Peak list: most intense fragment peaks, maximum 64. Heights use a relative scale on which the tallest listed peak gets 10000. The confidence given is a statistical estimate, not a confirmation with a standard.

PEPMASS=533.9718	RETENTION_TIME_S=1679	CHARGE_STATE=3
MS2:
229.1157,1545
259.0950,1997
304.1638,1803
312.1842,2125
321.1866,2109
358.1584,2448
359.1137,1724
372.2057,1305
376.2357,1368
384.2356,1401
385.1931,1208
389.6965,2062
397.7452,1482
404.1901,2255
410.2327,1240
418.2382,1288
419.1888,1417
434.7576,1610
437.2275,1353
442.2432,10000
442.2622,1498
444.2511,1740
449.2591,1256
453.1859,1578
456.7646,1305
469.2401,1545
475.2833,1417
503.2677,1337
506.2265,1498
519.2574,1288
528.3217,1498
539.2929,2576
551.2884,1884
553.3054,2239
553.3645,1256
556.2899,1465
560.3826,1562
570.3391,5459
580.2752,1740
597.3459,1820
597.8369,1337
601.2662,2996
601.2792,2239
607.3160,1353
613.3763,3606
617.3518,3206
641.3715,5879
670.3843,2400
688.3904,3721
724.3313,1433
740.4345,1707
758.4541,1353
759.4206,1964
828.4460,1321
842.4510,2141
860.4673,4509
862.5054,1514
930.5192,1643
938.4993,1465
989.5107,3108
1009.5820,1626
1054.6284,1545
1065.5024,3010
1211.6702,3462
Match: RGIDKAVTAAVEELK - confident
Modified residues: none; Share of listed intensity explained: 47%; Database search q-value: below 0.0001; From protein: Chaperonin GroEL (groEL, P0A6F7); Protein positions: 118-132
Annotation: 617.3518 is y5, 688.3904 is y6, 759.4206 is y7, 860.4673 is y8, 442.2432 is b4, 570.3391 is b5, 641.3715 is b6, 321.1866 is b6 2+, 740.4345 is b7, 456.7646 is b9 2+, 1211.6702 is b12, 372.2057 is y3-NH3, 670.3843 is y6-H2O, 842.4510 is y8-H2O, 553.3054 is b5-NH3, 312.1842 is b6-H2O 2+, 597.3459 is b12-H2O 2+, 597.8369 is b12-NH3 2+, 613.3763 is a6, 229.1157 is internal ID, 358.1584 is internal VEE

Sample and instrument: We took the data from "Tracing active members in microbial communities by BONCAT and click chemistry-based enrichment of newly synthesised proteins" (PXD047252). Species in the dataset: Saccharomyces cerevisiae and Escherichia coli str. K-12 substr. W3110. Experimental condition: extract: newly synthesised protein eluate (amino acid-blocked streptavidin beads). The protein sample was treated with trypsin for digestion. What were the spectra measured on? Bruker Daltonics timsTOF series.